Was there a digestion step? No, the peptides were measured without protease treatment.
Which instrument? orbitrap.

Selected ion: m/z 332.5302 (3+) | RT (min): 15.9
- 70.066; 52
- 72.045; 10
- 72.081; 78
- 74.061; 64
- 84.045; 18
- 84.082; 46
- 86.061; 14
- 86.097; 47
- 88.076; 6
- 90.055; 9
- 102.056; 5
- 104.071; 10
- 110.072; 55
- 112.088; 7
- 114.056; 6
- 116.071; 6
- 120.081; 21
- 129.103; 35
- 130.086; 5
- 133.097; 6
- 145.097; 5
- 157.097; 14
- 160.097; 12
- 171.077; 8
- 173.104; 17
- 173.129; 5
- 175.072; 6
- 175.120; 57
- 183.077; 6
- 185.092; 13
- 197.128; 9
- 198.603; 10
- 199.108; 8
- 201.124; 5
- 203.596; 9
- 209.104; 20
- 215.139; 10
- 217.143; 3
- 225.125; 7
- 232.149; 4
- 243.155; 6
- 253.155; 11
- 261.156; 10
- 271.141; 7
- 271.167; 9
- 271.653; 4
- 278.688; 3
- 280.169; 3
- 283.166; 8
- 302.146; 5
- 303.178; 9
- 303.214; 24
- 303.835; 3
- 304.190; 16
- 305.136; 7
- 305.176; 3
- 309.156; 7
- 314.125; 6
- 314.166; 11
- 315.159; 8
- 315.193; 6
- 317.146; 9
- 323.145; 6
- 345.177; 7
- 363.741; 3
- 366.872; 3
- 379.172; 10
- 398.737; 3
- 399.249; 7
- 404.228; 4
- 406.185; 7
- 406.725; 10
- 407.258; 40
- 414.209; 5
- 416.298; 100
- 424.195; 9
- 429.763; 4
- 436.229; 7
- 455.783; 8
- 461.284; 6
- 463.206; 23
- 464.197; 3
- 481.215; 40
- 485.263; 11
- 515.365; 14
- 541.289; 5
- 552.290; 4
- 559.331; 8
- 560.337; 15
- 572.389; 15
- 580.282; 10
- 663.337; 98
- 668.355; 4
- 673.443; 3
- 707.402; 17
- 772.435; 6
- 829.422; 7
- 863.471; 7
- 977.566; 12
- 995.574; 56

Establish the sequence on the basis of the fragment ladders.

The precursor sits at m/z 332.5302 with charge 3+, so the neutral mass is 994.569 Da.

y series, reading in from the C-terminus, initial value water plus a proton (19.018):
y1 175.120: +156.102 = R
y2 303.214: +128.094 = K
y3 416.298: +113.084 = L/I
y4 515.365: +99.067 = V
y5 572.389: +57.024 = G
y6 673.443: +101.054 = T
From the last y ion to the intact peptide (MH+): 322.13 = a gap (residues unknown)

From the N-terminus, the b series, with one proton (1.007) as its origin:
b2 209.104: +208.097 = a gap consistent with A + H
b3 323.145: +114.041 = N
b4 424.195: +101.050 = T
b5 481.215: +57.020 = G
b6 580.282: +99.067 = V
Beyond the last b ion, up to the whole peptide (MH+, less water): 397.28 = a gap (residues unknown)

Reading, N- to C-terminus: <208.097>NTGVLKR (unresolved stretches are given as masses). Read L as L or I.

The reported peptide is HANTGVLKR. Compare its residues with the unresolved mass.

208.097: HA, 208.096 by calculation
Calculated mass 994.567 Da; observed 994.569 Da.

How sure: 99%
Peak identities:
| m/z | ion |
|---|---|
| 72.081 | imm(V) |
| 74.061 | imm(T) |
| 84.082 | imm(K-NH3) |
| 86.097 | imm(L/I) |
| 110.072 | imm(H) |
| 112.088 | imm(R-NH3) |
| 175.120 | y1 |
| 203.596 | b4-H2O^2 |
| 209.104 | b2 |
| 303.214 | y2 |
| 305.136 | b3-H2O |
| 323.145 | b3 |
| 406.185 | b4-H2O |
| 416.298 | y3 |
| 424.195 | b4 |
| 429.763 | y8^2 |
| 463.206 | b5-H2O |
| 464.197 | b5-NH3 |
| 481.215 | b5 |
| 515.365 | y4 |
| 552.290 | a6 |
| 572.389 | y5 |
| 580.282 | b6 |
| 673.443 | y6 |
| 995.574 | parent |